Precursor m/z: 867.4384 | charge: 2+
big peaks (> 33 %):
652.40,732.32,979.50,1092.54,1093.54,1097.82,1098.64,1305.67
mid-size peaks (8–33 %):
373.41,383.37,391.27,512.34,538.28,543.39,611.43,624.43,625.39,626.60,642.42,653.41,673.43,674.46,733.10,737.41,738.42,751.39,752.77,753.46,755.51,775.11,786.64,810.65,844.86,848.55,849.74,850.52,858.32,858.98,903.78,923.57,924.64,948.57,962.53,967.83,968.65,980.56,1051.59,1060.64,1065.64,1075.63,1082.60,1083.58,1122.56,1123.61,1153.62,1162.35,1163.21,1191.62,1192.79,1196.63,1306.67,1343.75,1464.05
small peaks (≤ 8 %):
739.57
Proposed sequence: IDTVNVLNNVNFDEK, very strong
Chemical formula: C75H120N20O27; Calculated mass: 1732.8632 Da; Matched intensity: 49%; Backbone bonds with an ion: 9 of 14; Measured neutral mass: 1732.862 Da; Order not fixed by the main ion series: I1-D2, T3-V4, D13-K15
Interpreted peaks:
391.27,y3
538.28,y4
543.39,b5
624.43,b6-H2O
642.42,b6
652.40,y5
653.41,y5 isotope
737.41,b7-H2O
738.42,b7-NH3
739.57,b7-NH3 isotope
751.39,y6
753.46,y13²⁺
755.51,b7
858.32,parent-H2O²⁺
979.50,y8
980.56,y8 isotope
1065.64,b10-NH3
1082.60,b10
1083.58,b10 isotope
1092.54,y9
1093.54,y9 isotope
1191.62,y10
1192.79,y10 isotope
1196.63,b11
1305.67,y11
1306.67,y11 isotope
1343.75,b12

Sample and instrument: Sample from Magallana gigas. Sample conditions: material: gill mitochondria; extract: phosphoprotein-enriched mitochondrial proteins. The protease here was trypsin. Fragment masses are of low resolution, good to about 0.5 m/z.